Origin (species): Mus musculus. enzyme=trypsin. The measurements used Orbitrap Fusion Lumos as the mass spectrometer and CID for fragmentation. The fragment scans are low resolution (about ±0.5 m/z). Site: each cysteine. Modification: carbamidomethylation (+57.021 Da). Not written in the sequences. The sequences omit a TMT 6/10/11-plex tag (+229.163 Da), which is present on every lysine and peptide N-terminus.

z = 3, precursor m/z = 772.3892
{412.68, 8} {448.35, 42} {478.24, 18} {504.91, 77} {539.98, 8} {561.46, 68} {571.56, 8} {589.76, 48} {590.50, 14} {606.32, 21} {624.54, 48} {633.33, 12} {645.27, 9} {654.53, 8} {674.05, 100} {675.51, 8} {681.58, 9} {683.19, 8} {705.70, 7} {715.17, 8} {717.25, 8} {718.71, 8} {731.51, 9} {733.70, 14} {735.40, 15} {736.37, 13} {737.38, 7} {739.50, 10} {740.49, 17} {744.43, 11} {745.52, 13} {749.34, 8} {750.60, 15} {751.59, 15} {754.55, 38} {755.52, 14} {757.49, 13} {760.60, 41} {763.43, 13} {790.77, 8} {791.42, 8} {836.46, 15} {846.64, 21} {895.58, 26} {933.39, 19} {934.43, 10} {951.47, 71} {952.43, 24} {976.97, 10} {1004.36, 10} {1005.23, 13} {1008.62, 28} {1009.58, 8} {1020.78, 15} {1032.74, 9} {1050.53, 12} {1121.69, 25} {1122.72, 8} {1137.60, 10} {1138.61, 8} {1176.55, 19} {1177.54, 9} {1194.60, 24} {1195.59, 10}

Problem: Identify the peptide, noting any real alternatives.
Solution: TTTYQALLGSVDTEQDSTR (0.99)

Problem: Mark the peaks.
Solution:
478.24: y4
606.32: y5
735.40: y6
836.46: y7
951.47: y8
1050.53: y9
1137.60: y10
1194.60: y11
654.53: y12^2
412.68: b5^2
895.58: b6
448.35: b6^2
1008.62: b7
504.91: b7^2
1121.69: b8
561.46: b8^2
589.76: b9^2
633.33: b10^2
683.19: b11^2
740.49: b12^2
976.97: b16^2
1020.78: b17^2
624.54: b10-H2O^2
674.05: b11-H2O^2
731.51: b12-H2O^2
846.64: b14-H2O^2
952.43: y8+i
1009.58: b7+i
1122.72: b8+i
1138.61: y10+i
1195.59: y11+i

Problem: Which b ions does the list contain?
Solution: b5, b6, b7, b8, b9, b10, b11, b12, b16 and b17.

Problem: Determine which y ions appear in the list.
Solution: y4, y5, y6, y7, y8, y9, y10, y11 and y12.